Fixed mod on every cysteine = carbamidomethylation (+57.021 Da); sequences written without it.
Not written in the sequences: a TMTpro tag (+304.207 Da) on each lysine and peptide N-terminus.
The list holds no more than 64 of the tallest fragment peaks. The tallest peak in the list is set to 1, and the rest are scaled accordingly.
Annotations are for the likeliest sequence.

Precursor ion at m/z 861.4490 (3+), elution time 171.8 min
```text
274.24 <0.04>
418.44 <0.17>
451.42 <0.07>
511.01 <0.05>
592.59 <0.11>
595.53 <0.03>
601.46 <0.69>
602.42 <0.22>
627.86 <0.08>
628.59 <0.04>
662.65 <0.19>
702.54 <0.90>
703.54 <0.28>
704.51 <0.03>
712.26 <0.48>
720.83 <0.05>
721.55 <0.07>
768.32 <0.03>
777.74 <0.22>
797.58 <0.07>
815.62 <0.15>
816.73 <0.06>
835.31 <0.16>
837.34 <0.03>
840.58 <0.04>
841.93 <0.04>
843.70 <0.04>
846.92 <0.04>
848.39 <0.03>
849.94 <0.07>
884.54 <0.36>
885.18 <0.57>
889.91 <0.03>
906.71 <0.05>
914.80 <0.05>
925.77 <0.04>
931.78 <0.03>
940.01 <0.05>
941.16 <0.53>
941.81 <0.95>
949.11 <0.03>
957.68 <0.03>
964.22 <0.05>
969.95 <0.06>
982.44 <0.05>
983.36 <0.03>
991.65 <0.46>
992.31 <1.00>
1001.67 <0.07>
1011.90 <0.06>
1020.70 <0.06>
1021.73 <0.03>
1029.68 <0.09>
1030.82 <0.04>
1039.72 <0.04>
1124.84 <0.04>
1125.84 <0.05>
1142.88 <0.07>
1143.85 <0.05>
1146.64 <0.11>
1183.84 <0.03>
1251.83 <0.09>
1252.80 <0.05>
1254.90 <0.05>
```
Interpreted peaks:
418.44,b1+
592.59,b7++
601.46,y5+
602.42,y5+ M+1
702.54,y6+
703.54,y6+ M+1
712.26,b10-H2O++
777.74,b11++
797.58,y7-H2O+
815.62,y7+
816.73,y7+ M+1
835.31,b12++
884.54,b13++
914.80,y8+
941.16,b14++
991.65,b15++
1020.70,b6+
1021.73,b6+ M+1
1029.68,y9+
1030.82,y9+ M+1
1142.88,y10+
1143.85,y10+ M+1
1183.84,b7+
1254.90,b8+
Best match: IPDQDFYASVLDVLTPDDVR
Assignment confidence: secure, 99%
Other possibilities: none
Modifications: only the fixed ones; Mass error: +0.6 ppm; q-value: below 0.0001; Neutral mass: 2581.325 Da; Order taken from the database: P2-F6, S9-V10, P16-R20

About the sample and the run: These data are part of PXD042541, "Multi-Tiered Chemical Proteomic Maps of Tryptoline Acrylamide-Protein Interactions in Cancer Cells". The sample comes from Homo sapiens. The study maps protein targets of stereochemically defined, alkyne-tagged tryptoline acrylamide electrophiles (stereoprobes) in human cancer cells. It combines protein-directed and cysteine-directed activity-based protein profiling of compound-treated cells. Each run appears to combine several compound treatments in one multiplexed sample. Recorded for this sample: strain: Ramos; material: cells. The peptides come from proteins digested with trypsin. The data were collected using CID fragmentation. Fragment m/z values are accurate only to about 0.5.